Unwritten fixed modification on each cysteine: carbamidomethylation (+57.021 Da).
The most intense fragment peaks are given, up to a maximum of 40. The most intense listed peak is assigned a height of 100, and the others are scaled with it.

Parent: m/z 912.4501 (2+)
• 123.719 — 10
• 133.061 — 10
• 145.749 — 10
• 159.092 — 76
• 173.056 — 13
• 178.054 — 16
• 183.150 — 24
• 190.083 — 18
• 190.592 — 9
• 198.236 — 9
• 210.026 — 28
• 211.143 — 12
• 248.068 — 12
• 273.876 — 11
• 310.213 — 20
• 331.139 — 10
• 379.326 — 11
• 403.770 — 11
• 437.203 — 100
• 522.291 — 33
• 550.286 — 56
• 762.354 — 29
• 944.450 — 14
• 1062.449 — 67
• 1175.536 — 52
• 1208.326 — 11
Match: [-17.0265]-QLDPLVIGQDHYDTAR (0.85); something else (0.15)
Elemental formula: C80H122N22O27; Theoretical neutral mass: 1822.8850 Da; Share of listed intensity explained: 58%; Cleavages seen: 5 of 15; Order not shown by the fragments: Q1-P4, G8-D10, H11-R16
Fragment annotation:
437.203  b4
1062.449  y9
550.286  b5
1175.536  y10
522.291  a5
762.354  y6
183.150  internal PL-CO
310.213  internal PLV
211.143  internal PL

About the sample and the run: Digestion was done with trypsin. The spectra were recorded on Orbitrap Fusion. The peak lists were processed by MaxQuant, which moves fragments of known charge to their 1+ m/z.